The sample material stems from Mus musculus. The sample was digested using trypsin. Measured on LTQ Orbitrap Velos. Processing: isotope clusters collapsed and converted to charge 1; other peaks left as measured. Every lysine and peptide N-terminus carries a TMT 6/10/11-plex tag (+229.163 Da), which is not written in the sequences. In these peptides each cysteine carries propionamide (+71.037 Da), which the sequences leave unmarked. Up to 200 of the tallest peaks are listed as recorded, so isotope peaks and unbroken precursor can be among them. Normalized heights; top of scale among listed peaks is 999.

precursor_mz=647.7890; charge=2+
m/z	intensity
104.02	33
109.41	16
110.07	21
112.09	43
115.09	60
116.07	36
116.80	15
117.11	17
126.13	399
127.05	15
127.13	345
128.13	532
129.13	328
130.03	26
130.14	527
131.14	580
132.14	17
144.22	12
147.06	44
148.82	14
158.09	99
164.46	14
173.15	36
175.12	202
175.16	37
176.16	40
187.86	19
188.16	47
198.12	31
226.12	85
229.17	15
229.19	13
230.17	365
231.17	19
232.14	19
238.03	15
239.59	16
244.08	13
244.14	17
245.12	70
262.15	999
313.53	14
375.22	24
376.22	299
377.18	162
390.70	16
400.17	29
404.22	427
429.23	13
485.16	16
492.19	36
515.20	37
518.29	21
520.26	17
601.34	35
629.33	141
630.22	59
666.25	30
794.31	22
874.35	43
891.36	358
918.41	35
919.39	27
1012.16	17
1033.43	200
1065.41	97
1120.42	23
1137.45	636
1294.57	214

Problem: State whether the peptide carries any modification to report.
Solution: No reportable modification.

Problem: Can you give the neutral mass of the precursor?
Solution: 1293.563 Da. Working: subtract the proton mass 1.00728 from the m/z, then multiply by 2.

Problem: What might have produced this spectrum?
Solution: {"CPQCDDSR": "high"}

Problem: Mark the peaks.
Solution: 262.15 [y2] | 131.14 [reporter] | 128.13 [reporter] | 130.14 [reporter] | 404.22 [b1] | 126.13 [reporter] | 230.17 [whole tag] | 891.36 [y7] | 127.13 [reporter] | 129.13 [reporter] | 376.22 [a1] | 1294.57 [p] | 175.12 [y1] | 1033.43 [b6] | 377.18 [y3] | 629.33 [b3] | 158.09 [y1-NH3] | 226.12 [PQ internal] | 245.12 [y2-NH3] | 630.22 [PQCDD internal] | 112.09 [immonium R-NH3] | 515.20 [PQCD internal] | 601.34 [a3] | 198.12 [PQ-CO internal] | 666.25 [y5] | 400.17 [PQC internal] | 794.31 [y6] | 231.17 [whole tag 13C] | 132.14 [reporter 13C] | 244.14 [y2-H2O]

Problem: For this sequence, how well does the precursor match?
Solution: The error is -0.8 ppm, given a calculated m/z of 647.7895.

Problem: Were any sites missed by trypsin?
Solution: No, none.